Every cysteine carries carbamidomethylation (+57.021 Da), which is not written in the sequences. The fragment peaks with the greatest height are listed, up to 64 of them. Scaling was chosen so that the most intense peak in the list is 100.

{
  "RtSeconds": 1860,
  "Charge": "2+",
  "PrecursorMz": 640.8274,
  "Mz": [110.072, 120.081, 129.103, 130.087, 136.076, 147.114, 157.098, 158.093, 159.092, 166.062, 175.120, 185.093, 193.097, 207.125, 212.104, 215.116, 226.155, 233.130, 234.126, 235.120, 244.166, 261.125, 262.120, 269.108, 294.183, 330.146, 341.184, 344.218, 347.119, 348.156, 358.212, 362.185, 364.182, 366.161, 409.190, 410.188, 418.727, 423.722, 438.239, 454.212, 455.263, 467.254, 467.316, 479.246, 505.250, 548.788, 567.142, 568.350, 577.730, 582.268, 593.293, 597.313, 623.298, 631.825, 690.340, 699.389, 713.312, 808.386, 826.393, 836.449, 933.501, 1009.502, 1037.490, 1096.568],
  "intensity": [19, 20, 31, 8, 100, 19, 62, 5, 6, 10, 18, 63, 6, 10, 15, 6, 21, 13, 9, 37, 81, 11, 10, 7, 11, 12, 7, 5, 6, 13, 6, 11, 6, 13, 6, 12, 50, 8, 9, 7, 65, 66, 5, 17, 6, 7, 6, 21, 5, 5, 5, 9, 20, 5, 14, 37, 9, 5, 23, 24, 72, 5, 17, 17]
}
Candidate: SPYPHMLPNPK
Certainty: 0.99
Chemical formula: C59H89N15O15S
Precursor mass error: +1.5 ppm
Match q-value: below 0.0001
Protein: Rhodanese domain-containing protein (FUG_LOCUS289738, A0A2H3GCZ0)
Organism: Gibberella zeae
Precursor neutral mass: 1279.640 Da
Peak identities: 110.072 imm(H), 129.103 y1-H2O, 130.087 y1-NH3, 136.076 imm(Y), 147.114 y1, 157.098 a2, 185.093 b2, 207.125 internal PH-CO, 212.104 internal PN, 226.155 y2-H2O, 233.130 internal PY-CO, 235.120 internal PH, 244.166 y2, 261.125 internal PY, 269.108 internal HM, 330.146 b3-H2O, 341.184 y3-NH3, 348.156 b3, 358.212 y3, 366.161 internal PHM, 418.727 y7^2, 438.239 y4-NH3, 455.263 y4, 467.254 y8^2, 479.246 internal PHML, 548.788 y9^2, 568.350 y5, 582.268 b5, 597.313 y10^2, 631.825 parent-H2O^2, 690.340 internal PHMLPN, 699.389 y6, 713.312 b6, 808.386 b7-H2O, 826.393 b7, 836.449 y7, 933.501 y8, 1009.502 a9, 1037.490 b9, 1096.568 y9

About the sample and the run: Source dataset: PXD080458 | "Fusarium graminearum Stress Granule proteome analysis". Origin (species): Fusarium graminearum. Conditions of this sample: extract: stress granule-enriched fraction. Proteins were subjected to digestion with trypsin. Spectra were acquired on Q Exactive.